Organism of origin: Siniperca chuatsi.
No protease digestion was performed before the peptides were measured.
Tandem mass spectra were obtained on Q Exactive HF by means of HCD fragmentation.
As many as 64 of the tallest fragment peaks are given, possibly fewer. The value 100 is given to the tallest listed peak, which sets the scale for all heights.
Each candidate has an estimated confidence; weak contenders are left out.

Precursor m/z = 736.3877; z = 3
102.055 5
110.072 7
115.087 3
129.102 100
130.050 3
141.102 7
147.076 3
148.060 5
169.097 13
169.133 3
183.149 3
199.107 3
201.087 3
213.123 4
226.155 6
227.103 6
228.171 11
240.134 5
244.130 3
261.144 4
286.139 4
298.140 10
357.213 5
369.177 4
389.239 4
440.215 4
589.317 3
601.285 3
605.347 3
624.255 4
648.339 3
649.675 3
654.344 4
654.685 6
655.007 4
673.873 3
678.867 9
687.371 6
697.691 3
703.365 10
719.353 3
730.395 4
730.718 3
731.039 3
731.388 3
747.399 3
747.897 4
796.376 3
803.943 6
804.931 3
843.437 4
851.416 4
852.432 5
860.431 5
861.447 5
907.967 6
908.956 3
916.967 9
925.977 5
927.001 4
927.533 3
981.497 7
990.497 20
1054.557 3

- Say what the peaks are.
  y16^2+ 990.50, b2 228.17, y17^3+ 703.37, y11^2+ 678.87, y15-H2O^2+ 916.97, imm. H 110.07, y16-H2O^2+ 981.50, y13^2+ 803.94, y14^2+ 861.45, b3 357.21, b14^2+ 852.43, y15^2+ 925.98, y1 148.06, imm. E 102.06, parent-H2O^3+ 730.40, y2 261.14, y12^2+ iso1 747.90, b7 851.42, y3 389.24, b14-H2O^2+ 843.44, parent-NH3^3+ 730.72, y12^2+ 747.40, y1-H2O 130.05, y17^2+ 1054.56, b5 601.29

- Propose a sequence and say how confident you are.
  VKEEDIHPRNPPKYDKIE - very strong, 99%